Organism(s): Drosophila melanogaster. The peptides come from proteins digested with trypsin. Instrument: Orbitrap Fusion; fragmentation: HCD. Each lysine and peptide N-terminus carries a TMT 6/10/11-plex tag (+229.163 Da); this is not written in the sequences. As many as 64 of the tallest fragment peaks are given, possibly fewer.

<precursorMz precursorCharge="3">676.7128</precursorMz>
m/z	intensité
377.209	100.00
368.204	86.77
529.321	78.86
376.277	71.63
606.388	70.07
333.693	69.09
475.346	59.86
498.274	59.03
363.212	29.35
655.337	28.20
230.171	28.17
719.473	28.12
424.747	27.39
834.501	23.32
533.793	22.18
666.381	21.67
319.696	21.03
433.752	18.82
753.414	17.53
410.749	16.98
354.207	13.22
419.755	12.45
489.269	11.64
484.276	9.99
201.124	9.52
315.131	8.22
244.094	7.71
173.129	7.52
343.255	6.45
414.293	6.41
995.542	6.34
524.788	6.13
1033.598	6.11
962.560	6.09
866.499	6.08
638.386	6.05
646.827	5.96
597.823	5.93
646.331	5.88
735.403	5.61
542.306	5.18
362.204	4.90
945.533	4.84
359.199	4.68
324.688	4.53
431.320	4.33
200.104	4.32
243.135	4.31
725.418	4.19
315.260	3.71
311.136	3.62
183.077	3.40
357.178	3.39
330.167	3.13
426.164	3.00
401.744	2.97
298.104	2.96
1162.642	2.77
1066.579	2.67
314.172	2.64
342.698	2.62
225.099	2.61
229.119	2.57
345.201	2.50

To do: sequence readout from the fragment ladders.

Precursor: m/z 676.7128; charge: 3+; neutral mass: 2027.117 Da.

Take water plus a proton (19.018) as the start and read the y series from the C-terminus:
y1 376.277: +357.259 = K(+229.16)
y2 475.346: +99.069 = V
y3 606.388: +131.042 = M
y4 719.473: +113.085 = L/I
y5 834.501: +115.028 = D
y6 962.560: +128.059 = Q
y7 1033.598: +71.038 = A
y8 1162.642: +129.044 = E
Mass difference, last y ion to MH+: 865.48 = residues not identified by this step

b fragments, read from the N-terminus, starting with one proton (1.007):
b1 343.255: +342.248 = L/I with the terminal +229.16
b2 414.293: +71.038 = A
b3 529.321: +115.028 = D
b4 666.381: +137.060 = H
b5 753.414: +87.033 = S
b6 866.499: +113.085 = L/I
b7 995.542: +129.043 = E
b8 1066.579: +71.037 = A

We match the spectrum to IADHSLEAQDIMVK, calculated mass 2027.113 Da. The steps do not tell L from I, so the letters chosen there are not shown by the ladders.

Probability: 99%
Peak assignments:
173.129 → SL-CO internal
200.104 → AQ internal
201.124 → SL internal
225.099 → HS internal
229.119 → DI internal
230.171 → intact tag
243.135 → LE internal
244.094 → QD internal
314.172 → LEA internal
315.131 → AQD internal
315.260 → a1
324.688 → b4-H2O++
330.167 → SLE internal
333.693 → b4++
343.255 → b1
357.178 → QDI internal
368.204 → b5-H2O++
376.277 → y1
377.209 → b5++
414.293 → b2
424.747 → b6-H2O++
433.752 → b6++
475.346 → y2
489.269 → b7-H2O++
498.274 → b7++
524.788 → b8-H2O++
529.321 → b3
533.793 → b8++
597.823 → b9++
606.388 → y3
638.386 → a4
646.331 → b10-H2O++
646.827 → b10-NH3++
655.337 → b10++
666.381 → b4
719.473 → y4
725.418 → a5
735.403 → b5-H2O
753.414 → b5
834.501 → y5
866.499 → b6
945.533 → y6-NH3
962.560 → y6
995.542 → b7
1033.598 → y7
1066.579 → b8
1162.642 → y8